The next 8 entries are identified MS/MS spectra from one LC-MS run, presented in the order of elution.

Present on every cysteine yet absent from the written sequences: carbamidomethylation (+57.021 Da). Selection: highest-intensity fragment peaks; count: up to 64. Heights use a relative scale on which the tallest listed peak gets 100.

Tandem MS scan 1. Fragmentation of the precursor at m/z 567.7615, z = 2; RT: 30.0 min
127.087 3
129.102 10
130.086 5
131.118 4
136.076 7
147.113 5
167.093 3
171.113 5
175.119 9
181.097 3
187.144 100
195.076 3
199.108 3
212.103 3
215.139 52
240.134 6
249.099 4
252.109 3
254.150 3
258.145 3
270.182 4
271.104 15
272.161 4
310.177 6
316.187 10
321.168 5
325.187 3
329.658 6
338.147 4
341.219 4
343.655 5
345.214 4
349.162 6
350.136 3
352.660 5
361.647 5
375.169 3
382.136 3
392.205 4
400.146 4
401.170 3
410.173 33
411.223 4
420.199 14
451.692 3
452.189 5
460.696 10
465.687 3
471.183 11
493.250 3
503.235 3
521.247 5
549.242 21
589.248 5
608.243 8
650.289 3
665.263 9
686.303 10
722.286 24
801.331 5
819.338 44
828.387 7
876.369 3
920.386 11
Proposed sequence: TLTPGGHAEHD (confidence 0.99)
Chemical formula: C47H71N15O18 | Explained intensity: 71%
Marked peaks: 187.144 a2 | 215.139 b2 | 819.338 y8 | 410.173 y8++ | 722.286 y7 | 549.242 int(PGGHAE) | 271.104 y2 | 420.199 int(PGGHA) | 471.183 y4 | 920.386 y9 | 316.187 b3 | 460.696 y9++ | 665.263 y6 | 608.243 y5 | 349.162 int(PGGH) | 171.113 int(TP-CO) | 361.647 y7++ | 801.331 y8-H2O | 338.147 int(HAE) | 400.146 y3 | 382.136 y3-H2O | 199.108 int(TP) | 212.103 int(PGG) | 401.170 y8-H2O++ | 451.692 y9-H2O++ | 181.097 int(TP-H2O) | 252.109 int(GGH)

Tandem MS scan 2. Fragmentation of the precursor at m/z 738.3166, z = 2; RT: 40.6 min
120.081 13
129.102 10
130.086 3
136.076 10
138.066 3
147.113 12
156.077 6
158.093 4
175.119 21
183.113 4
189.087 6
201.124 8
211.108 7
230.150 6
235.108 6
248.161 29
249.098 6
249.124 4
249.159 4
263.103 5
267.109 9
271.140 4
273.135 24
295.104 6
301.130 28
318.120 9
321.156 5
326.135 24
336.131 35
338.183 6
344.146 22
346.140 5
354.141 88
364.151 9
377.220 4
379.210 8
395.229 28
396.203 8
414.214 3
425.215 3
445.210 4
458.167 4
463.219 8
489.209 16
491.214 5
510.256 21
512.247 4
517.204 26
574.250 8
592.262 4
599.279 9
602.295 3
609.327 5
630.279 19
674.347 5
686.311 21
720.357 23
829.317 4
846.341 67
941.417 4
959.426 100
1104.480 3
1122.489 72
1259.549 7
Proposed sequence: SEHYLCSSSSYR (confidence 0.99)
Chemical formula: C61H90N18O23S | Explained intensity: 62%
Marked peaks: 959.426 y8 | 354.141 b3 | 1122.489 y9 | 846.341 y7 | 336.131 b3-H2O | 301.130 int(HY) | 517.204 b4 | 273.135 int(HY-CO) | 686.311 y6 | 175.119 y1 | 489.209 a4 | 136.076 immonium Y | 267.109 int(EH) | 599.279 y5 | 1259.549 y10 | 338.183 y2 | 189.087 a2 | 249.098 int(EH-H2O) | 321.156 y2-NH3 | 941.417 y8-H2O | 158.093 y1-NH3 | 512.247 y4 | 829.317 y7-NH3 | 414.214 int(HYL) | 1104.480 y9-H2O | 425.215 y3

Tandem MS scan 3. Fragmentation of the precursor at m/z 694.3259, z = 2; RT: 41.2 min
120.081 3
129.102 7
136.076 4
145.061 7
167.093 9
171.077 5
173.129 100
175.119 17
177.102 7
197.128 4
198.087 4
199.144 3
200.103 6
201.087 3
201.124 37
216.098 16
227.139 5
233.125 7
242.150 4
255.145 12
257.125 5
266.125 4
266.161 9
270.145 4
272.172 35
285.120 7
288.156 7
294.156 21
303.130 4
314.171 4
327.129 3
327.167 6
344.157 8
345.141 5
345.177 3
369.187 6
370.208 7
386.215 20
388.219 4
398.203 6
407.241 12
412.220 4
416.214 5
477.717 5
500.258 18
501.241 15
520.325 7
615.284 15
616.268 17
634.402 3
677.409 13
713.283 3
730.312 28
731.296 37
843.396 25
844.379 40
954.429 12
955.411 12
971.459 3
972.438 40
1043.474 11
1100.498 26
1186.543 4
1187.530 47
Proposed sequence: SLSGAQIDDN[+0.9840]NPR (confidence 0.95)
Chemical formula: C55H90N18O24 | Explained intensity: 71%
Marked peaks: 173.129 a2 | 1187.530 y11 | 972.438 y8 | 844.379 y7 | 731.296 y6 | 201.124 b2 | 272.172 y2 | 1100.498 y10 | 386.215 y3 | 175.119 y1 | 616.268 y5 | 216.098 int(SGA) | 501.241 y4 | 955.411 y8-NH3 | 255.145 y2-NH3 | 954.429 y8-H2O | 1043.474 y9 | 344.157 int(SGAQ) | 288.156 b3 | 145.061 int(SG) | 370.208 int(GAQI) | 369.187 y3-NH3 | 200.103 int(AQ) | 327.167 b4-H2O | 398.203 b5-H2O | 416.214 b5 | 257.125 int(GAQ) | 477.717 y8-H2O++ | 198.087 int(SGA-H2O) | 270.145 b3-H2O | 388.219 a5 | 242.150 int(QI) | 327.129 int(N[+0.9840]NP) | 713.283 y6-H2O | 345.177 b4

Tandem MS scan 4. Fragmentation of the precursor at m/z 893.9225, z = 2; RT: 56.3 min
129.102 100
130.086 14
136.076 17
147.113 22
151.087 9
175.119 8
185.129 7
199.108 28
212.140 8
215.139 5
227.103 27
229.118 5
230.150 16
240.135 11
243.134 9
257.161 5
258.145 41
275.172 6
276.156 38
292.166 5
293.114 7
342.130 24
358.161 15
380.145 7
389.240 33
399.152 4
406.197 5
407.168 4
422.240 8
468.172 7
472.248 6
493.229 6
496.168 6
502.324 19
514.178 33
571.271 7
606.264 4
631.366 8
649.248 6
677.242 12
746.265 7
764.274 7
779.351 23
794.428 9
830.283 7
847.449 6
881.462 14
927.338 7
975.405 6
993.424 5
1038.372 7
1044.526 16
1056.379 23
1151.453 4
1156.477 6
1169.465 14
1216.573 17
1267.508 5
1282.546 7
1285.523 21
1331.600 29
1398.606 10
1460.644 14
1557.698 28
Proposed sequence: KTPEDGDYSYEIIEK (confidence 0.99)
Chemical formula: C79H119N17O30 | Explained intensity: 78%
Marked peaks: 129.102 y1-H2O | 258.145 y2-H2O | 276.156 y2 | 389.240 y3 | 514.178 int(PEDGD) | 1331.600 y11 | 199.108 int(TP) | 1557.698 y13 | 227.103 int(PE) | 342.130 int(PED) | 779.351 y13++ | 147.113 y1 | 1285.523 b11 | 502.324 y4 | 136.076 immonium Y | 1216.573 y10 | 1044.526 y8 | 230.150 b2 | 881.462 y7 | 1460.644 y12 | 130.086 y1-NH3 | 677.242 int(PEDGDY) | 1398.606 b12 | 794.428 y6 | 243.134 int(EI) | 212.140 b2-H2O | 631.366 y5 | 293.114 int(YE) | 380.145 int(SYE) | 571.271 b5 | 975.405 b9-H2O | 1156.477 b10 | 493.229 int(SYEI) | 406.197 int(YEI) | 993.424 b9 | 215.139 int(EI-CO) | 1267.508 b11-H2O | 399.152 int(PEDG)

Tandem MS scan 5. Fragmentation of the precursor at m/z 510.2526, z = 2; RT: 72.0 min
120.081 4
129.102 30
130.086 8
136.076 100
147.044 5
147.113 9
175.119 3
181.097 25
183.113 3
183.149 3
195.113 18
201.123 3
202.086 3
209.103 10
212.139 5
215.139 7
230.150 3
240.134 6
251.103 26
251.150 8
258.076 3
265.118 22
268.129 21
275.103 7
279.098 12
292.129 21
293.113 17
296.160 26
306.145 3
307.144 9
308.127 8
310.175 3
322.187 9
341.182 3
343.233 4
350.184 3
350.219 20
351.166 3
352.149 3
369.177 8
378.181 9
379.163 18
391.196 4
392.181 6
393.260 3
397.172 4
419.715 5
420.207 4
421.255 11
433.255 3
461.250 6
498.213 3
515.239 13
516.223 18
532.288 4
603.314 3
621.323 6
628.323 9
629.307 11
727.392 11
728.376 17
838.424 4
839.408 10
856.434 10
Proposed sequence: YQ[+0.9840]VLHACK (confidence 0.99)
Chemical formula: C45H70N12O13S | Explained intensity: 47%
Marked peaks: 136.076 immonium Y | 129.102 y1-H2O | 265.118 a2 | 350.219 int(VLH) | 293.113 b2 | 515.239 y4 | 727.392 y6 | 421.255 int(VLHA) | 839.408 y7-NH3 | 856.434 y7 | 378.181 y3 | 628.323 y5 | 147.113 y1 | 307.144 y2 | 322.187 int(LHA) | 130.086 y1-NH3 | 275.103 b2-H2O | 392.181 b3 | 420.207 y7-NH3++ | 498.213 y4-NH3

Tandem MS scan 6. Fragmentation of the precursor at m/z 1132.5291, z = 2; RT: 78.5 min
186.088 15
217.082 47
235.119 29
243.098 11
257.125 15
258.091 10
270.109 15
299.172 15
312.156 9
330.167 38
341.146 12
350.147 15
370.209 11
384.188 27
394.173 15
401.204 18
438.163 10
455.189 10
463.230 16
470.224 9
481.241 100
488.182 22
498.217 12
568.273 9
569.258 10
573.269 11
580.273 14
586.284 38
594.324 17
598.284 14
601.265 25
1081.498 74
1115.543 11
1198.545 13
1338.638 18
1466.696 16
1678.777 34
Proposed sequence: SEIANAPDGAGSLPCTELPHDL (confidence 0.90)
Chemical formula: C95H150N26O36S | Explained intensity: 85%
Marked peaks: 481.241 y4 | 1081.498 y9 | 217.082 b2 | 330.167 b3 | 586.284 b6 | 1678.777 y16 | 235.119 int(PH) | 384.188 y3 | 601.265 int(PCTEL) | 488.182 int(PCTE) | 1338.638 y12 | 401.204 b4 | 594.324 y5 | 463.230 y4-H2O | 1466.696 y14 | 299.172 int(IAN) | 257.125 int(ANA) | 270.109 int(PDG) | 350.147 int(PHD) | 186.088 int(AN) | 341.146 int(APDG) | 498.217 b5-NH3 | 370.209 int(IANA) | 569.258 b6-NH3 | 258.091 int(PC) | 568.273 b6-H2O | 312.156 b3-H2O

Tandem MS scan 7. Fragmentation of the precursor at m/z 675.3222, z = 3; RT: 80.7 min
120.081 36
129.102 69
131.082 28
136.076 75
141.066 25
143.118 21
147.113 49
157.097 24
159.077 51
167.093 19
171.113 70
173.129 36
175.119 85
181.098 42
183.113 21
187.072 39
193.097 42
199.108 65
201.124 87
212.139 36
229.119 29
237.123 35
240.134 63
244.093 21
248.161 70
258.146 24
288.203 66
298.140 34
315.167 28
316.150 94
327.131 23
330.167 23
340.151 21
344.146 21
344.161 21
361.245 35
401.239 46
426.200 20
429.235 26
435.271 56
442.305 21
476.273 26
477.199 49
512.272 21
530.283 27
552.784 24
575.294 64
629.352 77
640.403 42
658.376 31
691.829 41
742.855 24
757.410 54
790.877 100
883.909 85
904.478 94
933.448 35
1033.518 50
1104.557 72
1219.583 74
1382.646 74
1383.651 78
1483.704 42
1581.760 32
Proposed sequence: GTVGEPTYDAEFQHFLRG (confidence 0.99)
Chemical formula: C91H130N24O29 | Explained intensity: 60%
Marked peaks: 790.877 y13++ | 904.478 y7 | 201.124 int(TV) | 883.909 y15++ | 1383.651 y11 13C | 629.352 y5 | 136.076 immonium Y | 1382.646 y11 | 1219.583 y10 | 1104.557 y9 | 171.113 int(PT-CO) | 129.102 int(VG-CO) | 199.108 int(PT) | 240.134 b3-H2O | 757.410 y6 | 159.077 b2 | 1033.518 y8 | 477.199 int(PTYD) | 1483.704 y12 | 181.098 int(PT-H2O) | 691.829 y11++ | 187.072 int(GE) | 173.129 int(TV-CO) | 120.081 immonium F | 933.448 y16++ | 131.082 a2 | 315.167 b4 | 141.066 b2-H2O | 157.097 int(VG) | 258.146 b3 | 552.784 y9++ | 183.113 int(TV-H2O) | 426.200 b5-H2O

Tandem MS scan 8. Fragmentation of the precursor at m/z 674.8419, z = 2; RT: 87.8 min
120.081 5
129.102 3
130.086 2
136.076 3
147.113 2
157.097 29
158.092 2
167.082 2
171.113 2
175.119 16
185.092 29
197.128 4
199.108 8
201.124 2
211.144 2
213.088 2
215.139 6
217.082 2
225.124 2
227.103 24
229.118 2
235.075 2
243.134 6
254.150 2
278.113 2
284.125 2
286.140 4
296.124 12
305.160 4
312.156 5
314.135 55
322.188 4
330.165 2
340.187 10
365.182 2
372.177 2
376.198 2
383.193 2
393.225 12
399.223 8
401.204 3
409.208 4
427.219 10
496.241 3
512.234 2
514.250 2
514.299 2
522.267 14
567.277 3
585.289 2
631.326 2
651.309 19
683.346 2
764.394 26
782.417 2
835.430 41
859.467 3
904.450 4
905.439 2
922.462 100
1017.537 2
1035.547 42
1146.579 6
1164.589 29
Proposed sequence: SPELSALEEAFR (confidence 0.99)
Chemical formula: C59H93N15O21 | Explained intensity: 93%
Marked peaks: 922.462 y8 | 314.135 b3 | 1035.547 y9 | 835.430 y7 | 185.092 b2 | 1164.589 y10 | 157.097 a2 | 764.394 y6 | 227.103 int(PE) | 651.309 y5 | 175.119 y1 | 522.267 y4 | 393.225 y3 | 296.124 b3-H2O | 340.187 int(PEL) | 427.219 b4 | 399.223 a4 | 199.108 int(PE-CO) | 215.139 int(EL-CO) | 1146.579 y10-H2O | 243.134 int(EL) | 120.081 immonium F | 312.156 int(ELS-H2O) | 286.140 a3 | 322.188 y2 | 409.208 b4-H2O | 904.450 y8-H2O | 305.160 y2-NH3 | 401.204 int(ELSA) | 496.241 b5-H2O | 567.277 b6-H2O | 1017.537 y9-H2O | 514.250 b5 | 167.082 b2-H2O | 631.326 y11++ | 201.124 int(LS) | 158.092 y1-NH3 | 585.289 b6 | 330.165 int(ELS) | 905.439 y8-NH3 | 376.198 y3-NH3 | 372.177 int(LEE) | 225.124 int(EL-H2O)

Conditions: This one is from Homo sapiens. Experimental condition: clinical group: histologically normal; time: fetal; material: brain; extract: basic reversed-phase peptide fractionation; method: basic reversed-phase fractionation, LTQ Orbitrap Elite; fraction: 05. The fragments were produced by HCD.